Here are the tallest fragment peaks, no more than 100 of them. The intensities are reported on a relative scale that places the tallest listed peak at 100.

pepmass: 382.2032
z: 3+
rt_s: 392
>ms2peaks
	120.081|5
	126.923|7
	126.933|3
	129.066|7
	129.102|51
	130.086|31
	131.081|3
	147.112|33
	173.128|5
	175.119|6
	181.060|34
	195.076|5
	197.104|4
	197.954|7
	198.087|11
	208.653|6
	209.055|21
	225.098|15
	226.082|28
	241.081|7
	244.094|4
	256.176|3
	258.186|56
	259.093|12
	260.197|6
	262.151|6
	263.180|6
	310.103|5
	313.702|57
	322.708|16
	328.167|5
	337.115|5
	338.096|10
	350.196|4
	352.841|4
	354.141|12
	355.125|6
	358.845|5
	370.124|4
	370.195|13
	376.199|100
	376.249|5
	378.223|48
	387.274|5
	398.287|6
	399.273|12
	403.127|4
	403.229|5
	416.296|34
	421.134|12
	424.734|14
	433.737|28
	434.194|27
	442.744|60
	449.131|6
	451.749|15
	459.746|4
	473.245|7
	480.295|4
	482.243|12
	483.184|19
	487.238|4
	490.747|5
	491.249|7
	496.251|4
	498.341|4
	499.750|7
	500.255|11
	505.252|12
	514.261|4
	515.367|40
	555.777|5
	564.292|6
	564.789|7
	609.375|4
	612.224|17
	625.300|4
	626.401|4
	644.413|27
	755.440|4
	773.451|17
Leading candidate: QNEEEVRLK - 99%
Modified residues: none; Molecular formula: C47H81N15O18; Bonds covered: 7 of 8; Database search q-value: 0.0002; Protein match: Myosin heavy chain, striated muscle (AWC38_SpisGene5058, A0A2B4SM05); Residues: 1305-1313; Observed mass: 1143.588 Da
Interpreted peaks: 147.112: y1, 260.197: y2, 416.296: y3, 208.653: y3²⁺, 515.367: y4, 258.186: y4²⁺, 644.413: y5, 322.708: y5²⁺, 773.451: y6, 451.749: y7²⁺, 499.750: b8²⁺, 129.102: y1-H2O, 130.086: y1-NH3, 398.287: y3-H2O, 399.273: y3-NH3, 498.341: y4-NH3, 626.401: y5-H2O, 313.702: y5-H2O²⁺, 755.440: y6-H2O, 378.223: y6-H2O²⁺, 442.744: y7-H2O²⁺, 500.255: y8-NH3²⁺, 225.098: b2-H2O, 226.082: b2-NH3, 354.141: b3-H2O, 355.125: b3-NH3, 483.184: b4-H2O, 612.224: b5-H2O, 434.194: b7-H2O²⁺, 490.747: b8-H2O²⁺, 376.199: parent-H2O³⁺, 241.081: int EE-H2O, 244.094: int NE, 256.176: int VR, 259.093: int EE, 514.261: int EEVR

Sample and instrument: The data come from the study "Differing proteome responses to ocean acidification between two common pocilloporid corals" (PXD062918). Sample origin: Stylophora pistillata. Recorded for this sample: material: whole body tissue; treatment: seawater pCO2 ~940 ppm; time: 62 days; medium: seawater at 28 C; method: Q Exactive HF, label-free. Cleavage enzyme: trypsin. These are HCD spectra.